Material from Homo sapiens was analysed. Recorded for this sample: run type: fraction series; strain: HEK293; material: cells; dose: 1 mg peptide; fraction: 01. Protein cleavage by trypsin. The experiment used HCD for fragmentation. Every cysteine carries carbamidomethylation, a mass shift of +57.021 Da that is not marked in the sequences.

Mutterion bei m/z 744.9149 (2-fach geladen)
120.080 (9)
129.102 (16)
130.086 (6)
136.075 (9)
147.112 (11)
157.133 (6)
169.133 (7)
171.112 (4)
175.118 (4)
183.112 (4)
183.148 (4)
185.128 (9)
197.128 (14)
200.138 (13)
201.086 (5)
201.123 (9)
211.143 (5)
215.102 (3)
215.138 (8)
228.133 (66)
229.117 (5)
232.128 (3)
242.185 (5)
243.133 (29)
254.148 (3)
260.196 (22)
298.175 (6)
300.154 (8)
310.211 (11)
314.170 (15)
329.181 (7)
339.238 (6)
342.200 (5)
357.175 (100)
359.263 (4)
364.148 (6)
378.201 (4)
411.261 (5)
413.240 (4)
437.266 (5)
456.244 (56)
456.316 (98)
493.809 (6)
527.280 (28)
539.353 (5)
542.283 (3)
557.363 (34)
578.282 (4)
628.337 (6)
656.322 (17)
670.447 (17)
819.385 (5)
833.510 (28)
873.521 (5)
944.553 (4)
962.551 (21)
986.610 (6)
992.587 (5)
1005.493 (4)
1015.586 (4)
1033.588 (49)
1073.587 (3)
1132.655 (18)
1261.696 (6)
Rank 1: [Carbamyl]-ALEVAEYLTPVLK (prob. 99%)
PTMs: carbamylation on the N-terminus
Precursor error: -5.6 ppm
Intensity explained: 86%
Cleavages seen: 11 of 12
Source protein: Ubiquitin-like-conjugating enzyme ATG3 (ATG3, Q9NT62)
Location: 12-24
Taxon: Homo sapiens
Precursor neutral mass: 1487.815 Da
Identified fragments:
147.112	y1
260.196	y2
359.263	y3
456.316	y4
557.363	y5
670.447	y6
833.510	y7
962.551	y8
1033.588	y9
1132.655	y10
1261.696	y11
228.133	b2
357.175	b3
456.244	b4
527.280	b5
656.322	b6
819.385	b7
129.102	y1-H2O
130.086	y1-NH3
242.185	y2-H2O
539.353	y5-H2O
1015.586	y9-H2O
200.138	a2
329.181	a3
169.133	PV-CO internal
171.112	VA internal
197.128	PV internal
201.086	AE internal
201.123	EV-CO internal
215.138	LT internal
229.117	EV internal
243.133	LE internal
298.175	TPV internal
300.154	EVA internal
310.211	PVL internal
342.200	LEV internal
364.148	AEY internal
378.201	YLT internal
411.261	LTPV internal
413.240	LEVA internal
136.075	imm(Y)